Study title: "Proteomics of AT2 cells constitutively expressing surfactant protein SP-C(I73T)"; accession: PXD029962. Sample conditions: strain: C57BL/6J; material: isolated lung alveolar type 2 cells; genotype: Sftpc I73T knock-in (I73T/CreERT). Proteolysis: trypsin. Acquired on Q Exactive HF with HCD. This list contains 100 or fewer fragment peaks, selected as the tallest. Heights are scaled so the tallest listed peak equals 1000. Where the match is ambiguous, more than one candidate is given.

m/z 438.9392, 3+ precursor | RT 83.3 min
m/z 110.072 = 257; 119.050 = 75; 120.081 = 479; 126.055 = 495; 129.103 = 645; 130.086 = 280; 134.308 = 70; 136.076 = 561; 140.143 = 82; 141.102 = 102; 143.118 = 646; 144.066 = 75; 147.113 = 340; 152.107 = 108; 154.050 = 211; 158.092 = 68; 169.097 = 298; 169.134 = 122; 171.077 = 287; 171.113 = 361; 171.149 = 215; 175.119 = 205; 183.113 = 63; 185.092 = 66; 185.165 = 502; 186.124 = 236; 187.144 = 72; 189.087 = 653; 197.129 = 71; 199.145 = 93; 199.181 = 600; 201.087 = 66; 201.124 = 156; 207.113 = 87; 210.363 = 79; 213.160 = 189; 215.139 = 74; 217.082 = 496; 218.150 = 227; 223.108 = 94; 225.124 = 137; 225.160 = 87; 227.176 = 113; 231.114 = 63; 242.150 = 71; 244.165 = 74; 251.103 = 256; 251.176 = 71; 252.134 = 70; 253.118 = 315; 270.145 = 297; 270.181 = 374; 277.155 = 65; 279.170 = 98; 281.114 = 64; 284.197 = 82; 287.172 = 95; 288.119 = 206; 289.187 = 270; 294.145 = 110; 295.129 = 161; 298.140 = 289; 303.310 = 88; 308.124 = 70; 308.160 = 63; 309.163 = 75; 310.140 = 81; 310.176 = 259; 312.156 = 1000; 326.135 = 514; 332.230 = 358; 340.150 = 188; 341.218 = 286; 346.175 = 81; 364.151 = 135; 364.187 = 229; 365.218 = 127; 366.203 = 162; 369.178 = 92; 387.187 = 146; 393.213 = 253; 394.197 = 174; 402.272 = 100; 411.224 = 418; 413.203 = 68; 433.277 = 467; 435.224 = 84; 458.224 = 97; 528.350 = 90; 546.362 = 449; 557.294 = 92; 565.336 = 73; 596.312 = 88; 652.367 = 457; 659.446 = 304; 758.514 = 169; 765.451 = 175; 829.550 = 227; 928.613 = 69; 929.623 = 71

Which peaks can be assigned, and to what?
y1 +K	147.113
y2 +K[Carbamidomethyl]	332.230
y3 +T	433.277
y4 +L	546.362
y5 +L	659.446
y6 +V	758.514
y7 +A	829.550
y8 +V	928.613
b2 +SE	217.082
b3 +A	288.119
b4 +V	387.187
b6 +VA	557.294
y1-H2O	129.103
y1-NH3	130.086
y4-H2O	528.350
b4-H2O	369.178
a2	189.087
internal AVV	270.181
internal AVL	284.197
internal AVVA	341.218
y8 iso1	929.623

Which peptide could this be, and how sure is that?
SEAVVAVLLTK[Carbamidomethyl]K
Conf.: probable